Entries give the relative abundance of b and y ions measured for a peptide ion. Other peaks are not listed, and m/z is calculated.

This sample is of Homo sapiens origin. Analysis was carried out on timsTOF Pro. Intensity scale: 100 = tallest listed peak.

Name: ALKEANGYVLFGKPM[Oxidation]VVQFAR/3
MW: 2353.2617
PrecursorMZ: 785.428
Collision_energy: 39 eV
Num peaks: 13
246.156 26 y_2
313.223 43 b_3
314.177 95 b_6++
424.219 68 b_8++
442.266 73 b_4
513.303 52 b_5
620.352 58 y_5
627.346 13 b_6
867.966 28 b_16++
921.490 52 y_16++
957.009 37 y_17++
1021.530 100 y_18++
1055.064 28 b_19++

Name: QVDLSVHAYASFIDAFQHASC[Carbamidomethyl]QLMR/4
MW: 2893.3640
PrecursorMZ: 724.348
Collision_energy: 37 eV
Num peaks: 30
306.159 19 y_2
390.206 35 b_7++
419.243 32 y_3
433.205 45 y_7++
456.245 44 b_4
501.734 100 y_8++
507.256 56 b_9++
542.775 48 b_10++
543.277 20 b_5
547.302 16 y_4
565.763 37 y_9++
639.298 30 y_10++
674.816 27 y_11++
707.333 34 y_5
716.367 40 b_13++
732.330 26 y_12++
779.405 34 b_7
788.872 31 y_13++
794.365 64 y_6
809.399 17 b_15++
862.406 37 y_14++
865.402 65 y_7
905.922 31 y_15++
941.440 44 y_16++
1002.461 35 y_8
1022.972 39 y_17++
1058.491 22 y_18++
1084.542 10 b_10
1130.519 7 y_9
1174.542 34 b_21++

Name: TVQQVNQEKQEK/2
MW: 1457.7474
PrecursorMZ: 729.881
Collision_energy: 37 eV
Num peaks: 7
457.241 76 b_4
556.309 100 b_5
661.352 15 y_5
670.352 82 b_6
903.453 59 y_7
1002.521 45 y_8
1258.639 13 y_10

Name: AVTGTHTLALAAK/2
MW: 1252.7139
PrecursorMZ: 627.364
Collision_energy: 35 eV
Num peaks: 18
218.150 63 y_2
289.187 45 y_3
402.271 24 y_4
430.230 63 b_5
473.308 66 y_5
567.289 66 b_6
586.392 64 y_6
668.336 49 b_7
687.440 100 y_7
781.420 46 b_8
824.499 80 y_8
852.457 65 b_9
925.547 90 y_9
965.541 60 b_10
982.568 60 y_10
1036.579 21 b_11
1083.616 48 y_11
1107.616 22 b_12

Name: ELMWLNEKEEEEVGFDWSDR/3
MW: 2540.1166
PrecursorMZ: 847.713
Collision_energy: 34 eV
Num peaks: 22
243.134 59 b_2
374.174 75 b_3
377.178 62 y_3
491.225 21 y_8++
555.746 100 y_9++
560.254 44 b_4
563.257 38 y_4
651.805 11 b_10++
673.338 25 b_5
678.284 44 y_5
716.327 62 b_11++
780.848 62 b_12++
825.353 22 y_6
830.382 42 b_13++
858.893 64 b_14++
882.374 77 y_7
934.900 59 y_15++
981.442 54 y_8
991.442 67 y_16++
1084.482 52 y_17++
1150.002 69 y_18++
1497.613 23 y_12

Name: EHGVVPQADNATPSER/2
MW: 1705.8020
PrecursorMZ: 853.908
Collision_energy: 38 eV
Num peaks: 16
267.109 60 b_2
324.130 65 b_3
423.199 58 b_4
488.246 69 y_4
522.267 72 b_5
589.294 23 y_5
619.320 34 b_6
660.331 25 y_6
747.378 9 b_7
774.374 45 y_7
818.416 42 b_8
889.401 24 y_8
933.442 10 b_9
1185.549 100 y_11
1284.618 22 y_12
1440.708 10 y_14

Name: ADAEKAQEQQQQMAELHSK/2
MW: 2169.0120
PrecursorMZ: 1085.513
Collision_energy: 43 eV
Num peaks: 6
387.151 67 b_4
484.288 100 y_4
586.283 40 b_6
843.384 65 b_8
943.467 18 y_8
1199.584 77 y_10

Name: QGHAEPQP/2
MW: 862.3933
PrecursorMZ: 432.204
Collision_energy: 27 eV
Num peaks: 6
323.146 79 b_3
394.183 65 b_4
523.226 100 b_5
620.279 29 b_6
735.342 47 y_7
748.337 73 b_7

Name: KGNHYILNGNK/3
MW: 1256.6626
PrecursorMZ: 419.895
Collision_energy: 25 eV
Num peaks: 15
261.156 50 y_2
318.177 58 y_3
432.220 93 y_4
437.226 100 b_4
479.759 86 y_8++
545.304 98 y_5
556.286 53 b_10++
565.291 20 y_10++
600.289 61 b_5
658.388 38 y_6
713.373 19 b_6
821.452 35 y_7
826.457 25 b_7
997.521 8 b_9
1129.575 8 y_10

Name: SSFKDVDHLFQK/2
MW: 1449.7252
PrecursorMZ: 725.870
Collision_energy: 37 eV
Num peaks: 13
275.171 84 y_2
422.240 53 y_3
450.235 34 b_4
535.324 16 y_4
565.262 59 b_5
664.330 95 b_6
672.383 52 y_5
779.357 33 b_7
886.478 94 y_7
916.416 58 b_8
1001.505 66 y_8
1029.500 61 b_9
1129.600 100 y_9

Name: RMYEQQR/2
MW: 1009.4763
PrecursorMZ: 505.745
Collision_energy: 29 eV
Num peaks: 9
288.149 69 b_2
303.178 14 y_2
431.236 18 y_3
451.212 100 b_3
580.255 55 b_4
708.313 42 b_5
723.342 68 y_5
836.372 14 b_6
854.383 65 y_6